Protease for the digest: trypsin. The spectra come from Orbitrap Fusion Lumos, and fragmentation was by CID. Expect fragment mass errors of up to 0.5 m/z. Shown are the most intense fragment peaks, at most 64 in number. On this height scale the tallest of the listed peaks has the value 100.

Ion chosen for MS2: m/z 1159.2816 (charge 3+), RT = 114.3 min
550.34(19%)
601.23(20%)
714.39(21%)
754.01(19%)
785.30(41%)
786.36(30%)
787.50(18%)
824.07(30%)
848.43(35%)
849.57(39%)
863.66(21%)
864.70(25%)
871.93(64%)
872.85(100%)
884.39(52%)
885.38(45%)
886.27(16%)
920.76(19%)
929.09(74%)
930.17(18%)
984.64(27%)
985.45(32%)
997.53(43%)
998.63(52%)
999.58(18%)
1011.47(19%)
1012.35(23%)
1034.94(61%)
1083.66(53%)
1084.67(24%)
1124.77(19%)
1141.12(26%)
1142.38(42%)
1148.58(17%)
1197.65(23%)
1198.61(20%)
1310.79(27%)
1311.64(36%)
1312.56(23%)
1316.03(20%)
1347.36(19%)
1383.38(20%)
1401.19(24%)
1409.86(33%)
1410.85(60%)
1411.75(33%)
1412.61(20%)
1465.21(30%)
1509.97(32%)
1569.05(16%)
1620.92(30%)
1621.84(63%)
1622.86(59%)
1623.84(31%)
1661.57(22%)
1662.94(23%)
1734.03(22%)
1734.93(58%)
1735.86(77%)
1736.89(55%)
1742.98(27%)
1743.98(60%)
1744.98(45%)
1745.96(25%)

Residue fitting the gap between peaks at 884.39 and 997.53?
The gap comes to 113.14. The residue that fits is leucine or isoleucine (L/I), residue mass 113.08.

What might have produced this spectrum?
  (+229.16)-LEELAVIC(+57.02)ANYDIPHVVNNAYGLQSSK(+229.16), probability 99%

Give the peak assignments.
| m/z | ion |
|---|---|
| 550.34 | y_3 |
| 601.23 | b_3 |
| 714.39 | b_4 |
| 785.30 | b_5 |
| 848.43 | y_6 |
| 871.93 | y_14++ |
| 884.39 | b_6 |
| 984.64 | b_15++ |
| 997.53 | b_7 |
| 1011.47 | y_7 |
| 1083.66 | b_17++ |
| 1124.77 | y_18++ |
| 1197.65 | b_19++ |
| 1310.79 | y_10 |
| 1409.86 | y_11 |
| 1620.92 | b_12 |
| 1734.03 | b_13 |
| 1742.98 | y_14 |

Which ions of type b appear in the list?
b3, b4, b5, b6, b7, b12, b13, b15, b17 and b19.